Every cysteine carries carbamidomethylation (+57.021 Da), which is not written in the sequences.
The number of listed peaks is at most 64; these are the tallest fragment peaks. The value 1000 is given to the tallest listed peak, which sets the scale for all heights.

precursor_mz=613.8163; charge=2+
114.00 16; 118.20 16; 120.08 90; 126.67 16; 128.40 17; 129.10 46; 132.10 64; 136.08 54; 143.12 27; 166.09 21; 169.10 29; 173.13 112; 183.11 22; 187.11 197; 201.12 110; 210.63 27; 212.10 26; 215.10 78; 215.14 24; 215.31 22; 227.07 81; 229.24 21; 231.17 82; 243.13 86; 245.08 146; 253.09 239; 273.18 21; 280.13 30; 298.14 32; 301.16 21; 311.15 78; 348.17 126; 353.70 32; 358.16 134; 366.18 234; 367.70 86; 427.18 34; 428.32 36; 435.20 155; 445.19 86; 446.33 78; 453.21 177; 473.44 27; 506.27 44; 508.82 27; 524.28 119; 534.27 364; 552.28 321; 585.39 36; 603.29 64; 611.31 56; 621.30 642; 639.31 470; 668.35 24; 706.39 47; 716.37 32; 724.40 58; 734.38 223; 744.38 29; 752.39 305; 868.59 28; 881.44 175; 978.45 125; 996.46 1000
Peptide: HDLSVSLEDVL, probability 99%
Backbone bonds with an ion: 9 of 10; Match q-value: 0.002; Organism: Caenorhabditis elegans
Peak annotations: [(132.10, "y1"), (169.10, "SV-18 internal"), (173.13, "LS-28 internal"), (183.11, "LS-18 internal"), (187.11, "SV internal"), (201.12, "LS internal"), (215.10, "DV internal"), (215.14, "LE-28 internal"), (227.07, "ED-18 internal"), (231.17, "y2"), (243.13, "LE internal"), (245.08, "ED internal"), (253.09, "b2"), (311.15, "b6-18(2+)"), (348.17, "b3-18"), (358.16, "LED internal"), (366.18, "b3"), (367.70, "b7-18(2+)"), (435.20, "b4-18"), (445.19, "SLED internal"), (453.21, "b4"), (524.28, "a5"), (534.27, "b5-18"), (552.28, "b5"), (611.31, "a6"), (621.30, "b6-18"), (639.31, "b6"), (724.40, "a7"), (734.38, "b7-18"), (752.39, "b7"), (881.44, "b8"), (978.45, "b9-18"), (996.46, "b9")]

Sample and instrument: The sample originates from Caenorhabditis elegans. Conditions of this sample: strain: syp-4::ha(ie29); gfp::cosa-1(meIs8); genotype: HA-tagged SYP-4, GFP-tagged COSA-1; material: meiotic nuclei from germline; time: young adult (48 hours after L1); medium: peptone-enriched nematode growth medium with E. coli OP50; treatment: bait: anti-HA antibody (SYP-4::HA); extract: anti-HA immunoprecipitation, in-gel digestion. Proteins were cut into peptides with chymotrypsin.